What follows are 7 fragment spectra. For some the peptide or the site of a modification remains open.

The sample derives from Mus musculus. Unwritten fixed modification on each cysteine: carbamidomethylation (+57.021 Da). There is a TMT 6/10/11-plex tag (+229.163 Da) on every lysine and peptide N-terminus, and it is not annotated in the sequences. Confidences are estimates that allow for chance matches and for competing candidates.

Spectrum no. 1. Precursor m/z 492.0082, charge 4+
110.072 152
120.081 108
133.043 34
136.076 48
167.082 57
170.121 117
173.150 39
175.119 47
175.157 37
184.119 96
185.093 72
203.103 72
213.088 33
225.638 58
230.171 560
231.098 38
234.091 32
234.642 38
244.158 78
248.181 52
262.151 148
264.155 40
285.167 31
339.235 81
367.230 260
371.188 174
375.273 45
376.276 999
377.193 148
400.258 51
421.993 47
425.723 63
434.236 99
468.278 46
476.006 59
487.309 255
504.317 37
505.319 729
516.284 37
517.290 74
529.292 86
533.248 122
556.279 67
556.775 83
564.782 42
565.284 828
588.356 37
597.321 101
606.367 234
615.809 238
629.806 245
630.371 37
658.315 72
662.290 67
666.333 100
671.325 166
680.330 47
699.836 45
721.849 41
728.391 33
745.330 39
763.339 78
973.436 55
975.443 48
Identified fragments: y1 at 376.276 | b5++ at 565.284 | b6++ at 615.809 | b7++ at 680.330 | b5-H2O++ at 556.279 | b5-NH3++ at 556.775 | b7-H2O++ at 671.325 | parent-CH4SO++++ at 476.006 | cleaved tag at 230.171
Top candidate: KS(+79.97)VEM(+15.99)TEDDK, 75% / KSVEM(+15.99)T(+79.97)EDDK, 15%

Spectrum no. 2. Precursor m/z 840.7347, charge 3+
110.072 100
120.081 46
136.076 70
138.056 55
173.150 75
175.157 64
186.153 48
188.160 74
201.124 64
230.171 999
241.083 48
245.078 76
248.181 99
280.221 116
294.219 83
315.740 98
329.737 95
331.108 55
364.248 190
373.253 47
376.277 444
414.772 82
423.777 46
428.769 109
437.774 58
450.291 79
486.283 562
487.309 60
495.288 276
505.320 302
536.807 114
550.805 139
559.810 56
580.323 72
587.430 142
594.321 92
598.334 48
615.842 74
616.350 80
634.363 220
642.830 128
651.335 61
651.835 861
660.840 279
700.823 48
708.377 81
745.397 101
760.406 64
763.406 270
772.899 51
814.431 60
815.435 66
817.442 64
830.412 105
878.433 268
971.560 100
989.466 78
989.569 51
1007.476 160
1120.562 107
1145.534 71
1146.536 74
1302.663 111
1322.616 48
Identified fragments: y1 at 376.277 | y2 at 505.320 | y3 at 634.363 | y4 at 763.406 | y5 at 878.433 | y6 at 1007.476 | y7 at 1120.562 | y9 at 1322.616 | b1 at 587.430 | b1++ at 294.219 | b2++ at 329.737 | b8++ at 700.823 | y2-H2O at 487.309 | y3-H2O at 616.350 | y4-H2O at 745.397 | y6-H2O at 989.466 | b3-H3PO4++ at 364.248 | b4-H3PO4++ at 428.769 | b5-H3PO4 at 971.560 | b5-H3PO4++ at 486.283 | b6-H3PO4++ at 550.805 | b7-H3PO4++ at 594.321 | b8-H3PO4 at 1302.663 | b8-H3PO4++ at 651.835 | b9-H3PO4++ at 708.377 | b10-H3PO4++ at 772.899 | b11-H3PO4++ at 830.412 | ED internal at 245.078 | cleaved tag at 230.171
Top candidate: KAS(+79.97)EDESDLEDEEEK, 60% / KASEDES(+79.97)DLEDEEEK, 35%

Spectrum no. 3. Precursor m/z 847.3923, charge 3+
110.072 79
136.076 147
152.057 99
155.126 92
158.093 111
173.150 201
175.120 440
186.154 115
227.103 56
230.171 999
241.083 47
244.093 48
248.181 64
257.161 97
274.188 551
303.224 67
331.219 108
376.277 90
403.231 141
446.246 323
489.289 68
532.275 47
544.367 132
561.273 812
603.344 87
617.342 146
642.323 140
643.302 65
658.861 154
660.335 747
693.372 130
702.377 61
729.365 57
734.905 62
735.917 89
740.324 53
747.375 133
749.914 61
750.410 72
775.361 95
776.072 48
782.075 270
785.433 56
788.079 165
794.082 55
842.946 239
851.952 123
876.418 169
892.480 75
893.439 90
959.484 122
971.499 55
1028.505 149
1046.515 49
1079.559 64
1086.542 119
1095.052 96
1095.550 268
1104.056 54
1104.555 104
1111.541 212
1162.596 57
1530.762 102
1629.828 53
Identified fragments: y1 at 175.120 | y2 at 274.188 | y3 at 403.231 | y4 at 532.275 | y6 at 775.361 | y8 at 959.484 | b1 at 331.219 | b2 at 446.246 | b3 at 561.273 | b5 at 747.375 | b6 at 876.418 | b7++ at 617.342 | y1-NH3 at 158.093 | y2-NH3 at 257.161 | y5-NH3 at 643.302 | y9-H3PO4 at 1028.505 | b5-H2O at 729.365 | b8-H3PO4++ at 658.861 | a1 at 303.224 | DQ internal at 244.093 | cleaved tag at 230.171
Top candidate: TDDVSEKT(+79.97)S(+79.97)LADQEEVR, 99%
Molecular formula: C93[13C]8H170N24[15N]2O45P2

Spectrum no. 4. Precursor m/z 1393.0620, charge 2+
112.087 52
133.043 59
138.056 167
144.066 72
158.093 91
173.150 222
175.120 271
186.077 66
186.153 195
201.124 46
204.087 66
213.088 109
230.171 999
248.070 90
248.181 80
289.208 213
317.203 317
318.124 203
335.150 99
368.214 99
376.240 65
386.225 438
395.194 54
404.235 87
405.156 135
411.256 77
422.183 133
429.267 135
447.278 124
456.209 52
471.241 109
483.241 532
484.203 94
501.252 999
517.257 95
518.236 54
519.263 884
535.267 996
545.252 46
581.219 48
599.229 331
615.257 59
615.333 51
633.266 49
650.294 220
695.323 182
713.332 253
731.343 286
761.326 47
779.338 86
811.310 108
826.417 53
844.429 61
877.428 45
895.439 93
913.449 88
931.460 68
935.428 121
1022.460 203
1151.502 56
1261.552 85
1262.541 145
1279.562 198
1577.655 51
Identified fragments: y1 at 175.120 | y2 at 335.150 | y3 at 422.183 | y4 at 535.267 | y5 at 650.294 | y6 at 779.338 | y8 at 935.428 | y9 at 1022.460 | y10 at 1151.502 | y11 at 1279.562 | b1 at 317.203 | b2 at 404.235 | b3 at 519.263 | b5 at 731.343 | b6 at 844.429 | y1-NH3 at 158.093 | y2-NH3 at 318.124 | y3-NH3 at 405.156 | y4-H2O at 517.257 | y4-NH3 at 518.236 | y5-NH3 at 633.266 | y6-H2O at 761.326 | y11-H2O at 1261.552 | y11-NH3 at 1262.541 | y14-H3PO4 at 1577.655 | b2-H2O at 386.225 | b3-H2O at 501.252 | b5-H2O at 713.332 | b6-H2O at 826.417 | b7-H3PO4 at 913.449 | a1 at 289.208 | a2 at 376.240 | LS internal at 201.124 | DP internal at 213.088 | SC internal at 248.070 | R-NH3 immonium at 112.087 | C(cam) immonium at 133.043 | cleaved tag at 230.171
Top candidate: SSDPDLS(+79.97)VNS(+79.97)DQESGVEDLSCR, 70% / SS(+79.97)DPDLSVNS(+79.97)DQESGVEDLSCR, 25%

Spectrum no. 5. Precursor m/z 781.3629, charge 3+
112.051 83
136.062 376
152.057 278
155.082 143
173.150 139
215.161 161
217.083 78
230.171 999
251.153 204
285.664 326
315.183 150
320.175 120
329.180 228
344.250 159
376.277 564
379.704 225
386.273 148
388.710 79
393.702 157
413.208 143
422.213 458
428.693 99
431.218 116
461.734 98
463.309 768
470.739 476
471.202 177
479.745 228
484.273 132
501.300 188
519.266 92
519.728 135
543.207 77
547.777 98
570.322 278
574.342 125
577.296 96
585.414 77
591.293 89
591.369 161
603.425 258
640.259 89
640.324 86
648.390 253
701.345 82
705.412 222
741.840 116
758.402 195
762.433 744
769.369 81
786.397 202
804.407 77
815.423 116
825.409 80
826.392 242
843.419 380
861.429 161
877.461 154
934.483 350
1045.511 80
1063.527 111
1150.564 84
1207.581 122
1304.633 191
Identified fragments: y1 at 376.277 | y2 at 463.309 | y3 at 591.369 | y4 at 648.390 | y5 at 705.412 | y6 at 762.433 | y7 at 877.461 | y8 at 934.483 | y9 at 1063.527 | y10 at 1150.564 | y11 at 1207.581 | y12 at 1304.633 | y13++ at 701.345 | b1 at 386.273 | b2 at 501.300 | b2++ at 251.153 | b6++ at 471.202 | b7++ at 519.728 | y3-NH3 at 574.342 | y9-H2O at 1045.511 | b2-NH3 at 484.273 | b3-H3PO4 at 570.322 | b3-H3PO4++ at 285.664 | b4-H3PO4++ at 329.180 | b5-H3PO4 at 786.397 | b5-H3PO4++ at 393.702 | b6-H3PO4 at 843.419 | b6-H3PO4++ at 422.213 | b7-H3PO4++ at 470.739 | b8-H3PO4++ at 519.266 | b9-H3PO4++ at 547.777 | b10-H3PO4++ at 591.293 | b13-H3PO4++ at 741.840 | GP internal at 155.082 | SE internal at 217.083 | PGSEGD internal at 543.207 | cleaved tag at 230.171
Top candidate: RDS(+79.97)SEGPPGSEGDGGGQSK, 90% / RDSS(+79.97)EGPPGSEGDGGGQSK, 10%
Molecular formula: C85[13C]8H151N26[15N]2O40P

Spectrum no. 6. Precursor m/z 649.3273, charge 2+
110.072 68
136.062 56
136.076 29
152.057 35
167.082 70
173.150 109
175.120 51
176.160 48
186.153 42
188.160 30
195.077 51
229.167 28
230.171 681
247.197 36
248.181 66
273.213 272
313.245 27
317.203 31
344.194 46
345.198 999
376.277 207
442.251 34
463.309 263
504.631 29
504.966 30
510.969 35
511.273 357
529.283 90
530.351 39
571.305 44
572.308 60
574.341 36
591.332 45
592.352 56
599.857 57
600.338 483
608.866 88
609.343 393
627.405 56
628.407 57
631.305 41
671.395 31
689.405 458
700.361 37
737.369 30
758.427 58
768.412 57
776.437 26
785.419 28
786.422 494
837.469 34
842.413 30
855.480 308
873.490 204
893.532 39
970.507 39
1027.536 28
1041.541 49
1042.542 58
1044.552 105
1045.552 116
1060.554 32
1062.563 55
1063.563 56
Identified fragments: y1 at 376.277 | y2 at 463.309 | y3 at 592.352 | y4 at 689.405 | b1 at 345.198 | b2 at 442.251 | y3-H2O at 574.341 | y4-H2O at 671.395 | y5-H3PO4 at 758.427 | y6-H3PO4 at 855.480 | b3-H3PO4 at 511.273 | b5-H3PO4 at 737.369 | a1 at 317.203 | parent-H3PO4++ at 600.338 | cleaved tag at 230.171
Top candidate: DPS(+79.97)PESK, 99%
Molecular formula: C47[13C]8H91N10[15N]2O21P

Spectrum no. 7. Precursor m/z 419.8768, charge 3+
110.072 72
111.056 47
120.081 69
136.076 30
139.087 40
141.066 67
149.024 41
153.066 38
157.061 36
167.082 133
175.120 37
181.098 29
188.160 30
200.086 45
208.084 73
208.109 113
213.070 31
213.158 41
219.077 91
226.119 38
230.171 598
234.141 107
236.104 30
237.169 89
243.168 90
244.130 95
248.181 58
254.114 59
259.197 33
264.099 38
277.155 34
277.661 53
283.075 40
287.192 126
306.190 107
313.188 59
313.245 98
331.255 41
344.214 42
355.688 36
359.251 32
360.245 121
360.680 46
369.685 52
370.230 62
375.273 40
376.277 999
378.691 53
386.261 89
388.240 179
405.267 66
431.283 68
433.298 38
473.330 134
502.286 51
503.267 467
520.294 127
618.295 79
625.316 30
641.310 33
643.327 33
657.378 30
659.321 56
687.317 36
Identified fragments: y1 at 376.277 | y2 at 473.330 | y2++ at 237.169 | b1 at 287.192 | b2 at 388.240 | b3 at 503.267 | b4 at 618.295 | y1-NH3 at 359.251 | y4-H3PO4 at 657.378 | b2-H2O at 370.230 | b5-H3PO4 at 687.317 | a1 at 259.197 | a2 at 360.245 | cleaved tag at 230.171
Top candidate: GTDDS(+79.97)PK, 99%
Molecular formula: C44[13C]8H87N10[15N]2O21P